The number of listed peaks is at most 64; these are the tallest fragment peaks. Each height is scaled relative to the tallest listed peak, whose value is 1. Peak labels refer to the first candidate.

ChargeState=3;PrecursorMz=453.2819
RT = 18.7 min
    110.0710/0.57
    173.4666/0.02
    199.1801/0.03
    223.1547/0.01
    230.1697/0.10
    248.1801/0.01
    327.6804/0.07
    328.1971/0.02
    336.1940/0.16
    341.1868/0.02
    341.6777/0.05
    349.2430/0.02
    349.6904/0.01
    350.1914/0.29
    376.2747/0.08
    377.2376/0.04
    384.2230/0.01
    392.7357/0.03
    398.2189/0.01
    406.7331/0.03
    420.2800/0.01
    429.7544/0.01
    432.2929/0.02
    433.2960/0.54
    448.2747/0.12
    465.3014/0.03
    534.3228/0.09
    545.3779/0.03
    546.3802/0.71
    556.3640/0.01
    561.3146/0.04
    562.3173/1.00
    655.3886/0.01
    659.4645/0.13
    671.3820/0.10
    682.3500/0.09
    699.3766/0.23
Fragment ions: 110.0710 imm. H; 230.1697 whole tag; 341.1868 b4-H2O^2; 341.6777 b4-NH3^2; 349.2430 a1; 350.1914 b4^2; 376.2747 y1; 377.2376 b1; 398.2189 b5-NH3^2; 406.7331 b5^2; 420.2800 a2; 433.2960 y2; 448.2747 b2; 534.3228 a3; 546.3802 y3; 562.3173 b3; 659.4645 y4; 671.3820 a4; 682.3500 b4-NH3; 699.3766 b4
Possible sequences: {"[+229.1629]-FANHLIGK[+229.1629]": "high, 99%"}
Monoisotopic mass: 1356.8284 Da
Error: -3.3 ppm
Matched intensity: 89%
Bonds covered: 7 of 7
Source protein: Putative SCP160 protein (CTHT_0044100, G0S906)
Position in protein: 711-718
Observed mass: 1356.824 Da
Order taken from the database: none

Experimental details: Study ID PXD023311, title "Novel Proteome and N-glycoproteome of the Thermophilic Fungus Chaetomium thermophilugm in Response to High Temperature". Sampled organism(s): Thermochaetoides thermophila. Recorded for this sample: strain: CGMCC 3.17990; material: mycelium; medium: CCM medium; time: 3 days growth; temperature: 30, 50 and 55 °C mixed in one TMT set; fraction: 11. The sample was digested using trypsin. Instrument and fragmentation method: Q Exactive Plus, HCD.